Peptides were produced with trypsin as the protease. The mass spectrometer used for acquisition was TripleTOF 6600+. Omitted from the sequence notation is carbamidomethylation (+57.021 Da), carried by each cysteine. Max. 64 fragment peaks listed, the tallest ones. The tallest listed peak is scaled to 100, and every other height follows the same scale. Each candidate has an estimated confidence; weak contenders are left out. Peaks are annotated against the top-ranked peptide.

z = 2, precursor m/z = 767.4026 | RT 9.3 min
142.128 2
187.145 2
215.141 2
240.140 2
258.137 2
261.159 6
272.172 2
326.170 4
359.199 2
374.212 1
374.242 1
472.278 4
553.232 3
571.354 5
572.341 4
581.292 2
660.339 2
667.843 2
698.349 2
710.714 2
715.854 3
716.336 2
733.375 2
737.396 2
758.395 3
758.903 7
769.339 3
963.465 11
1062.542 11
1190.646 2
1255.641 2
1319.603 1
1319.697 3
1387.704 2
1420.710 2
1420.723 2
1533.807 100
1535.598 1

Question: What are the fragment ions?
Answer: 261.159 y2+ | 374.242 y3+ | 733.375 y6+ | 963.465 y8+ | 1062.542 y9+ | 1190.646 y10+ | 1319.697 y11+ | 660.339 y11++ | 1420.710 y12+ | 215.141 b2+ | 472.278 b4+ | 571.354 b5+ | 1387.704 b12+ | 716.336 y6-NH3+ | 326.170 b3-H2O+ | 1255.641 b11-H2O+ | 187.145 a2+ | 758.395 parent-H2O++ | 758.903 parent-NH3++ | 1533.807 parent+

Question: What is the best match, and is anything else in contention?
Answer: ITEKVTETEELNK
Probability: 99%

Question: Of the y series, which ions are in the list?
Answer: y2, y3, y6, y8, y9, y10, y11 and y12.

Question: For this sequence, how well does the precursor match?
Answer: A theoretical m/z of 767.4040 puts the error at -1.8 ppm.

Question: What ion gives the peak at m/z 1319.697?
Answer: m/z 1319.697: y11+, the last 11 residues (EKVTETEELNK), charge 1+.